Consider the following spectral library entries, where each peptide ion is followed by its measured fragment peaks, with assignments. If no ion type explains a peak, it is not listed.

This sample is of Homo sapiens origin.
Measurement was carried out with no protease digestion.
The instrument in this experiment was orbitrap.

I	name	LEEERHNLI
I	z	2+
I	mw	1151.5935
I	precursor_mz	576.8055
mz	int	assignment
84.045	2	imm(E-H2O)
86.097	45	imm(L/I)
87.056	6	imm(N)
102.056	3	imm(E)
110.072	4	imm(H)
200.140	5	int. NL-CO
215.139	22	a2
228.135	3	int. NL
243.135	15	b2
245.187	3	y2
397.695	6	b6²⁺
446.207	2	b7-NH3²⁺
502.254	1	b8-H2O²⁺
502.746	5	b8-NH3²⁺
652.393	4	y5
657.325	6	b5
766.388	8	a6
781.438	7	y6
794.381	15	b6
880.436	16	a7
890.415	7	b7-H2O
908.426	100	b7
910.477	28	y7
993.515	35	a8
1021.507	38	b8
1022.496	4	y8-NH3
1039.516	26	y8
Match probability: 0.99

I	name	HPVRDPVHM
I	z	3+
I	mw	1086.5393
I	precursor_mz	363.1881
mz	int	assignment
104.054	6	imm(M)
110.072	100	imm(H)
150.059	6	y1
235.118	2	b2
269.106	2	y2-H2O
287.117	9	y2
303.161	4	b5²⁺
351.685	2	b6²⁺
468.257	10	int. PVRD
483.237	1	y4
664.380	16	int. PVRDPV
773.445	21	a7
801.439	19	b7
950.484	10	y8
Match probability: 0.99

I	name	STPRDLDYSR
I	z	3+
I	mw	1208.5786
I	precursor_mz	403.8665
mz	int	assignment
86.097	6	imm(L/I)
88.040	2	imm(D)
112.087	2	imm(R-NH3)
136.076	5	imm(Y)
158.093	2	y1-NH3
161.092	11	a2
175.120	11	y1
189.087	7	b2
201.124	9	int. DL-CO
229.119	1	int. DL
245.123	1	y2-NH3
254.160	1	int. PR
262.151	2	y2
369.187	2	int. PRD
425.215	14	y3
502.251	2	y8-H2O²⁺
502.745	3	y8-NH3²⁺
540.240	3	y4
597.300	11	int. PRDLD
653.326	1	y5
768.350	4	y6
1021.507	100	y8
Match probability: 0.99

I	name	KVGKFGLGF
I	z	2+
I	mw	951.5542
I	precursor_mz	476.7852
mz	int	assignment
72.082	13	imm(V)
84.082	100	imm(K-NH3)
86.097	60	imm(L/I)
101.108	5	a1
120.082	10	imm(F)
166.087	15	y1
200.177	1	a2
205.098	2	y2-H2O
210.161	1	b2-H2O
211.144	6	b2-NH3
223.108	16	y2
228.171	3	b2
285.193	4	b3
318.182	3	y3-H2O
333.192	1	int. GKF
336.191	2	y3
375.203	4	y4-H2O
390.214	1	int. GKFG
432.262	6	int. VGKF
540.283	5	y5
713.429	2	b7-NH3
725.399	52	y7
824.470	33	y8
952.567	33	prec
Match probability: 0.99